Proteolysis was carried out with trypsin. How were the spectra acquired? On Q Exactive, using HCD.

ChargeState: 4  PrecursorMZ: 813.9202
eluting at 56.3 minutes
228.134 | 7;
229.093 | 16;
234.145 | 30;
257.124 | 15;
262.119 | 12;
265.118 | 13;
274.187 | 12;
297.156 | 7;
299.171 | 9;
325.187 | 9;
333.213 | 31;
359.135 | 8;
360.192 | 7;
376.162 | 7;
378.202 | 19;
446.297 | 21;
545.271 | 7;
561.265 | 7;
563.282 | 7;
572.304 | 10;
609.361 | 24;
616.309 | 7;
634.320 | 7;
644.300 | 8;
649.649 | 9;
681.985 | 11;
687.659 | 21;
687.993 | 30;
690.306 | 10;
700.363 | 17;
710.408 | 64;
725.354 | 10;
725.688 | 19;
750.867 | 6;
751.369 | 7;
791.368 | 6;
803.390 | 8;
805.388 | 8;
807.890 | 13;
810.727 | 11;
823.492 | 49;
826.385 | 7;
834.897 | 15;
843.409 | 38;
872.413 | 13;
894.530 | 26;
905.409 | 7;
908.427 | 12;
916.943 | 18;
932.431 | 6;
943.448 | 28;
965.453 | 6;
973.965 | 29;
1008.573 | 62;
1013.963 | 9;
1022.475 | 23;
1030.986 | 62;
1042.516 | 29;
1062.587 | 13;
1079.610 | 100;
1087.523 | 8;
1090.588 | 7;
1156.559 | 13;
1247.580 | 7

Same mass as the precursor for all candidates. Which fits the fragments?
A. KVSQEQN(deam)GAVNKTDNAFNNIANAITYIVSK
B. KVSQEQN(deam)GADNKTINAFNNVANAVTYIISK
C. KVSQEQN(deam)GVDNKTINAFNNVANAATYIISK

The answer is A. The b and y ion matches total 26 for A, 13 for B and 4 for C.

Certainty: 95%
Assignments: 228.134 NI internal; 229.093 NN internal; 234.145 y2; 257.124 ANA internal; 262.119 FN internal; 265.118 TY internal; 299.171 NIA internal; 333.213 y3; 360.192 ITY-H2O internal; 376.162 FNN internal; 378.202 ITY internal; 446.297 y4; 572.304 b5; 609.361 y5; 634.320 b12-NH3++; 649.649 b18+++; 687.659 b19+++; 687.993 b19+++ isotope; 700.363 b6; 710.408 y6; 725.354 b20+++; 725.688 b20+++ isotope; 750.867 b14++; 751.369 b14++ isotope; 807.890 b15++; 810.727 b23+++; 823.492 y7; 834.897 b16-NH3++; 843.409 b16++; 872.413 b8; 894.530 y8; 908.427 b17-NH3++; 916.943 b17++; 943.448 b9; 965.453 b18-NH3++; 973.965 b18++; 1008.573 y9; 1022.475 b19-NH3++; 1030.986 b19++; 1042.516 b10; 1062.587 y10-NH3; 1079.610 y10; 1087.523 b20++; 1156.559 b11